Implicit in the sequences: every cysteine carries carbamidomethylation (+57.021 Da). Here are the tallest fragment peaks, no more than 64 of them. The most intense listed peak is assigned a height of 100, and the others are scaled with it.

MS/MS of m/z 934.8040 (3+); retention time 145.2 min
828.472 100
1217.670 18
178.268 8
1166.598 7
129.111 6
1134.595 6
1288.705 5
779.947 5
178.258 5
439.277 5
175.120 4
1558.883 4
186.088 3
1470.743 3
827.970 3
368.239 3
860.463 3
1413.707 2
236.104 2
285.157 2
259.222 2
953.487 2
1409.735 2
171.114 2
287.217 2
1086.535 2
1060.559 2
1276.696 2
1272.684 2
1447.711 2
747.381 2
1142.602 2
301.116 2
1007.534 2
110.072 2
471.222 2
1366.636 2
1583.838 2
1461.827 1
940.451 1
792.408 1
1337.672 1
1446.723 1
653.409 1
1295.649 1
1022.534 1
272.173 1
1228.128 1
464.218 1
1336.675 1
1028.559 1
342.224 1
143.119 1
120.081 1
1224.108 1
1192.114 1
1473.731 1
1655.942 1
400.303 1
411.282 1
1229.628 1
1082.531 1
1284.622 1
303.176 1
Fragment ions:
175.120 y1
1086.535 y10
1336.675 y12
1473.731 y13
1060.559 y19^2+
1166.598 y21^2+
1224.108 y22^2+
171.114 b2
285.157 b3
471.222 b5
303.176 y5-H2O^2+
1022.534 y10-CH4SO
1272.684 y12-CH4SO
1409.735 y13-CH4SO
1028.559 y19-CH4SO^2+
1134.595 y21-CH4SO^2+
1192.114 y22-CH4SO^2+
143.119 a2
110.072 Imm-H
1337.672 y12 M+1
Ranking:
#1 VANADPDGYTVLLHHIGM[+15.9949]ATSATLYR (confidence 90%)
Precursor mass error: +3.4 ppm
Share of listed intensity explained: 17%
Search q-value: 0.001
Protein: Hypothetical conserved protein (RHE_CH03432, Q2K4P7)
Location: 81-106
Protein's organism: Rhizobium etli
Residues the ladder does not order: V1-A2, P6-D7, G8-L13, H15-I16, G17-Y25

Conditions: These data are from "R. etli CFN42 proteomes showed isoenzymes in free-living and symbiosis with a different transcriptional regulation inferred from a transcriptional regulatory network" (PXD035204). Species sampled: Rhizobium etli CFN 42. Digestion protease: trypsin. Which instrument and fragmentation? LTQ and HCD.